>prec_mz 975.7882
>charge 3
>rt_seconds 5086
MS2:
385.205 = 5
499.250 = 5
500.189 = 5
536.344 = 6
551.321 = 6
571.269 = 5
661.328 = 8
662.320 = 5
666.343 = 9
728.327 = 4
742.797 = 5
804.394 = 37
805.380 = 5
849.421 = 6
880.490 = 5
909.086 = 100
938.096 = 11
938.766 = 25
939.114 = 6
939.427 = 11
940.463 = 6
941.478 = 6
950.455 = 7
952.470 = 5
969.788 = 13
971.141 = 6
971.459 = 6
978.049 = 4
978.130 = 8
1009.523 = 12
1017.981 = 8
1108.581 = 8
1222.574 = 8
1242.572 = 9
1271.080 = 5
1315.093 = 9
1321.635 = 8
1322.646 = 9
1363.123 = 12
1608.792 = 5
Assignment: LSPSGGYNDMGMTEKDTIETFDYLIK
P(correct): 0.90
Modified residues: none | Matched intensity: 44% | Backbone bonds with an ion: 9 of 25 | Precursor neutral mass: 2924.343 Da | Residues the ladder does not order: P3-S4, N8-D9, G11-D22, Y23-K26
Explained peaks: 536.344 (y4), 952.470 (y16^2), 1017.981 (y17^2), 1242.572 (y21^2), 1271.080 (y22^2), 1363.123 (y24^2), 909.086 (y24^3), 938.096 (y25^3), 385.205 (b4), 499.250 (b6), 662.320 (b7), 969.788 (precursor-H2O^3)

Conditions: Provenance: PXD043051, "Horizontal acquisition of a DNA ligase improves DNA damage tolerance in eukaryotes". Source species: Adineta vaga. Recorded for this sample: material: whole animal soluble protein extract. Peptides were produced with trypsin as the protease. Data were collected on timsTOF Pro.